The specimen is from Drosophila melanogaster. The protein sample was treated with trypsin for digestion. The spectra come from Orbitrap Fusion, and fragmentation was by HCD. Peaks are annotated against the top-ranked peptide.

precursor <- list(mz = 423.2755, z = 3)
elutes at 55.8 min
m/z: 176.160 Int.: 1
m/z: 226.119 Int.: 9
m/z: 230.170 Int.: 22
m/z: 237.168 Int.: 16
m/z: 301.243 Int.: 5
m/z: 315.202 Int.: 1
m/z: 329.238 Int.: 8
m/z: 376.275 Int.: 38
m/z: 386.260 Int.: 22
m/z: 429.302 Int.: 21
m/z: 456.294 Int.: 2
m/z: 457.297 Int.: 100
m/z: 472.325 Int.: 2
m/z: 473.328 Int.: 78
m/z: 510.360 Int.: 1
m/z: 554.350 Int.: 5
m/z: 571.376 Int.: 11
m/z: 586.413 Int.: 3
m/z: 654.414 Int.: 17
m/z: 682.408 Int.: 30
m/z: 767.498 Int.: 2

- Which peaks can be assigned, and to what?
  - 376.275: y1
- 473.328: y2
- 237.168: y2^2
- 586.413: y3
- 329.238: b1
- 386.260: b2
- 457.297: b3
- 554.350: b4
- 682.408: b5
- 301.243: a1
- 429.302: a3
- 654.414: a5
- 226.119: internal PQ
- 230.170: tag ion

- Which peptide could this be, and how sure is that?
  [TMT6plex]-VGAPQLPK[TMT6plex] 99%

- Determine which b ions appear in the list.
  b1, b2, b3, b4 and b5.

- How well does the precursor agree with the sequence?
  By calculation the m/z is 423.2761, which means an error of -1.5 ppm.

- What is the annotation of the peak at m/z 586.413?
  At m/z 586.413: y3, corresponding to the last 3 residues (LPK), charge 1+.

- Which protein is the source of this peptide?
  Imaginal disk growth factor 6 (Idgf6, Q23997), residues 21 to 28.